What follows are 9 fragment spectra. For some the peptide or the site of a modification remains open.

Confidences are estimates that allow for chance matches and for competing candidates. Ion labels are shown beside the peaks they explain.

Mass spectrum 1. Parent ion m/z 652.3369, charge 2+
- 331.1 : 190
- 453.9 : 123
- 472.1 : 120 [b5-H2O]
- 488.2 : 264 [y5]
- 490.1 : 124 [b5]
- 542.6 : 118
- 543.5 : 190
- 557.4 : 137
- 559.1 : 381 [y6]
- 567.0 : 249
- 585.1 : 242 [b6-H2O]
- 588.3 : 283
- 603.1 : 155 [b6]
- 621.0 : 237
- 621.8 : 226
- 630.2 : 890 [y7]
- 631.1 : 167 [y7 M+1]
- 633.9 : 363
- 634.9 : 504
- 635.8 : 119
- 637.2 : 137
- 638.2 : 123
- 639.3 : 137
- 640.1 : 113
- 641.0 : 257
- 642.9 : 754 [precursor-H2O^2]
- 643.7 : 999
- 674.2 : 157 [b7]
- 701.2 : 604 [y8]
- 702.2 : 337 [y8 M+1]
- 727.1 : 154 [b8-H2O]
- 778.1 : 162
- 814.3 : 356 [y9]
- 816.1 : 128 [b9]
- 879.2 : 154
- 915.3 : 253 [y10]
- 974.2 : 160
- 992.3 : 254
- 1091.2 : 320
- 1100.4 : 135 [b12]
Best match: EGMATLAAANVAGK
Confidence: 99%
Other possibilities: none close
Formula: C54H94N16O19S | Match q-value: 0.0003

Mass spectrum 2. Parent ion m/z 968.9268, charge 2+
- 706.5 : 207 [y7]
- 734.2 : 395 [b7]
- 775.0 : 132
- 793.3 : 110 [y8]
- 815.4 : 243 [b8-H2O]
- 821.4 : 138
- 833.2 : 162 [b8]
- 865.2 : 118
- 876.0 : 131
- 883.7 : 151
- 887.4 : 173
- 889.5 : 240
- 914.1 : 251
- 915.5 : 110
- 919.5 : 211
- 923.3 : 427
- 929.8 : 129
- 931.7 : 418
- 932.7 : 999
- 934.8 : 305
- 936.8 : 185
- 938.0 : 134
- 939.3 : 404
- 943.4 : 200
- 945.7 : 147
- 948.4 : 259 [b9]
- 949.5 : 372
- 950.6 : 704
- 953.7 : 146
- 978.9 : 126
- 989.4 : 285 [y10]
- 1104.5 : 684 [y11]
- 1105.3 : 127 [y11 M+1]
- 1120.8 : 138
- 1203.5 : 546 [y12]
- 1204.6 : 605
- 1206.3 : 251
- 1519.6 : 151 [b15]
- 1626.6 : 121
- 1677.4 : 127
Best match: DGDEAM[Oxidation]VVDPVSSNSSPSK
Confidence: 90%
Other possibilities: none close
Formula: C77H125N21O35S | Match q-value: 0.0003

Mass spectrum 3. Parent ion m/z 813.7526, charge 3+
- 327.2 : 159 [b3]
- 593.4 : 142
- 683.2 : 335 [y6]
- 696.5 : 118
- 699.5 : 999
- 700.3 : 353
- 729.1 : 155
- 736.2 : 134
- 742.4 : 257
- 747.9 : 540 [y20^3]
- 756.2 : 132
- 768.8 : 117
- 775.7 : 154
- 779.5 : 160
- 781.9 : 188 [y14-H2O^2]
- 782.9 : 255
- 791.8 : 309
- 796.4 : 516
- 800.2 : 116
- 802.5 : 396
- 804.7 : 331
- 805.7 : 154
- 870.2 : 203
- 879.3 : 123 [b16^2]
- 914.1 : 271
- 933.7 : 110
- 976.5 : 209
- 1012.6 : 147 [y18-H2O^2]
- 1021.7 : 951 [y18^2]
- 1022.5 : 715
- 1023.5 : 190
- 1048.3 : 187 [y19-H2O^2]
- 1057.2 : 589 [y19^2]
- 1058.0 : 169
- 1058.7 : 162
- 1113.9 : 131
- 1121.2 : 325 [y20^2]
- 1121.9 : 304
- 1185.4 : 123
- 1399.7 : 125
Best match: VVQAPYNSFLHQAATEPSQPVR
Confidence: 60%
Other possibilities: another sequence or form, 40%

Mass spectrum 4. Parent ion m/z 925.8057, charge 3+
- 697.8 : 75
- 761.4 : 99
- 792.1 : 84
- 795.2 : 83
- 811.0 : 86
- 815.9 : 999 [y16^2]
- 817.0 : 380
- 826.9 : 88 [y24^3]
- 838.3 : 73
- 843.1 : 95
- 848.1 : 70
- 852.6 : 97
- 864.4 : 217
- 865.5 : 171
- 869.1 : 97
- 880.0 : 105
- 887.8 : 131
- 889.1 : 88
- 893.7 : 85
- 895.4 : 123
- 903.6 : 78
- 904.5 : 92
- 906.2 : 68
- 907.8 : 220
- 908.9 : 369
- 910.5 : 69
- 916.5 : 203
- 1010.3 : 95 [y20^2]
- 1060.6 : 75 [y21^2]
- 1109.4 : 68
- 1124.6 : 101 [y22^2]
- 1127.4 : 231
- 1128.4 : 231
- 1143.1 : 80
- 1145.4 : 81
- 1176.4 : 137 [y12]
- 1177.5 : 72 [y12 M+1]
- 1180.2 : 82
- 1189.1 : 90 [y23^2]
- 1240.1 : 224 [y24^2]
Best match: AILTEQTSTTVPDNKPATDVPFSAGSK
Confidence: 90%
Other possibilities: none close
Formula: C120H195N31O44 | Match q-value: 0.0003

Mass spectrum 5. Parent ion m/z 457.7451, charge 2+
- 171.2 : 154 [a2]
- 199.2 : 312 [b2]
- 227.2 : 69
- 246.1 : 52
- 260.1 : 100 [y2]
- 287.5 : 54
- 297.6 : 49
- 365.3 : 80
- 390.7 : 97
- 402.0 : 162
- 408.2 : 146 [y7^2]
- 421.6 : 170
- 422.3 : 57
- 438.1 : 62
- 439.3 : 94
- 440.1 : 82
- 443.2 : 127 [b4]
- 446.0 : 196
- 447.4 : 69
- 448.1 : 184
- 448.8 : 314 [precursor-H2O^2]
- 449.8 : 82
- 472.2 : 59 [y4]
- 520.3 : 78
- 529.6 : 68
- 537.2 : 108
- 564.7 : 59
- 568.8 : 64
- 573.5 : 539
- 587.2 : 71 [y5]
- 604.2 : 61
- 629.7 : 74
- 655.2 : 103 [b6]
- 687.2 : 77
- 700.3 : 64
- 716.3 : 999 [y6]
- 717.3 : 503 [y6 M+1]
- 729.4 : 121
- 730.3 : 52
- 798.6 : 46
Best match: VVEDPDIK
Confidence: 99%
Other possibilities: none close
Formula: C40H67N9O15 | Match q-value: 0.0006

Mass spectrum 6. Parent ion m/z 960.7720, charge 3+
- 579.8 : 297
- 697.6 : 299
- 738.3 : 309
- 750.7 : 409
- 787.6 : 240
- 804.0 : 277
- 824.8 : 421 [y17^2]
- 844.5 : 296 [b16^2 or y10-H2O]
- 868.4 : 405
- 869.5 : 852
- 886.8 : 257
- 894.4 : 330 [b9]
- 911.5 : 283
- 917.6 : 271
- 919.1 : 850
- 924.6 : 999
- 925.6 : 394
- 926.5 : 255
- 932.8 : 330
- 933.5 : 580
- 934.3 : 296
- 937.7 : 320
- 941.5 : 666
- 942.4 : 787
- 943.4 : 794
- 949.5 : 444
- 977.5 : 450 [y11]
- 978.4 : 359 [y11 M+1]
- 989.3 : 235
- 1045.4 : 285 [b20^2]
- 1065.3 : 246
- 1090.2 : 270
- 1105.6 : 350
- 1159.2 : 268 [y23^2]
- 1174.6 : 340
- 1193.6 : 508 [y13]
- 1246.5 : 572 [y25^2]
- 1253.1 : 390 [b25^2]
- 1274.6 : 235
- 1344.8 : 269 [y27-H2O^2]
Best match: SSSQSSNTDKPNPEDLSEDASSVAAASAK
Confidence: 90%
Other possibilities: none close
Formula: C114H186N34O53 | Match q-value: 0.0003

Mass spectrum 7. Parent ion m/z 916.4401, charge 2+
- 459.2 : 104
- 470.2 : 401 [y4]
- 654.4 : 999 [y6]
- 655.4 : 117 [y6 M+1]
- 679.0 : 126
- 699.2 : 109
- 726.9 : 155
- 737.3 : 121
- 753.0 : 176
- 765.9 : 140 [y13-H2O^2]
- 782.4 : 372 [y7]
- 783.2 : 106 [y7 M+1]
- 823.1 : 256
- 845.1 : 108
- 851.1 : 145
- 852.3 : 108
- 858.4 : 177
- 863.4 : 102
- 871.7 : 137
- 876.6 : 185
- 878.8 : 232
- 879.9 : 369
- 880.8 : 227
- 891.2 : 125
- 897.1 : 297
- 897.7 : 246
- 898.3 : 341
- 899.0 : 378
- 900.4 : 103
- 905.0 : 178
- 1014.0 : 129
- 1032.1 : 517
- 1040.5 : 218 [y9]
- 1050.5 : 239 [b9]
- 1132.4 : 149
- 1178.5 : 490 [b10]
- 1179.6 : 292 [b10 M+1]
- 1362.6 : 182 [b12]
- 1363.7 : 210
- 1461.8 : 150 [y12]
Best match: AVISEYEEEQPSPPTR
Confidence: 90%
Other possibilities: none close
Formula: C79H122N20O30 | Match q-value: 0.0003

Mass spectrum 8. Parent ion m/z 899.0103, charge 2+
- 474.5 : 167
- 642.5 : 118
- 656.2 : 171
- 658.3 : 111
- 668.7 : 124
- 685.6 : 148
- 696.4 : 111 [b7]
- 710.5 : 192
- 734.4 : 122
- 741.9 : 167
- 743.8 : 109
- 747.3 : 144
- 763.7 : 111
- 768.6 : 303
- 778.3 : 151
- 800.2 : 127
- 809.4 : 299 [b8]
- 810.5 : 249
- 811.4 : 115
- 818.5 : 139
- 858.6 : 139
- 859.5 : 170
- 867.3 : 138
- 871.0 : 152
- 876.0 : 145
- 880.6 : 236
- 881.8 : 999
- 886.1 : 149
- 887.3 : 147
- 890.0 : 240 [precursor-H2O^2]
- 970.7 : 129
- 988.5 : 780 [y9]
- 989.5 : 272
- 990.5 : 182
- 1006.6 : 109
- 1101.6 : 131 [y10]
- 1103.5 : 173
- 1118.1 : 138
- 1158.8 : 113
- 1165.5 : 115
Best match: VIVVDAVLPTAVETNTR
Confidence: 60%
Other possibilities: another sequence or form, 40%

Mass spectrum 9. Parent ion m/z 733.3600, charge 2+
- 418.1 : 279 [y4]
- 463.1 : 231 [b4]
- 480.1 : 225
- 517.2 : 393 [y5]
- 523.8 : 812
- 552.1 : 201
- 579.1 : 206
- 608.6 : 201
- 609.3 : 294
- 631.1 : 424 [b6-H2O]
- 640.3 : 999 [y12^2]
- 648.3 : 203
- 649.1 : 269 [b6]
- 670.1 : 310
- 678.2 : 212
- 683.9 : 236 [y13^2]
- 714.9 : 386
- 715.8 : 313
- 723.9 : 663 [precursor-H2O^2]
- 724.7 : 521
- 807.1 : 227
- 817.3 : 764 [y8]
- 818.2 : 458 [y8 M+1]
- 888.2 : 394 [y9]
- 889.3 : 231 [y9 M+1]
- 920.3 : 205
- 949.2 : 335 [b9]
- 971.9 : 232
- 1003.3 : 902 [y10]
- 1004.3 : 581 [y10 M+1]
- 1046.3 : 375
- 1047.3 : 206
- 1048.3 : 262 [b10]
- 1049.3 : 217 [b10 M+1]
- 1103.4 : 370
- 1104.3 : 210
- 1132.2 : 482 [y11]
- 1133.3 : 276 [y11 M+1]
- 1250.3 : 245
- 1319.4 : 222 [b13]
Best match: VSFEDASNVVEAAK
Confidence: 99%
Other possibilities: none close
Formula: C63H100N16O24 | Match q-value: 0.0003

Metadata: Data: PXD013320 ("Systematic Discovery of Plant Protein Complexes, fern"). organism=Ceratopteris richardii. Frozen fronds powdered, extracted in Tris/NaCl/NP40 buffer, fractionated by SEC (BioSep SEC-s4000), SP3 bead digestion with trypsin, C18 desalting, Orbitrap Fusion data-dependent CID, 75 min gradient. For digestion, trypsin was used. The data come from Orbitrap Fusion. Fragments were measured at unit resolution, so match them within 0.5 m/z.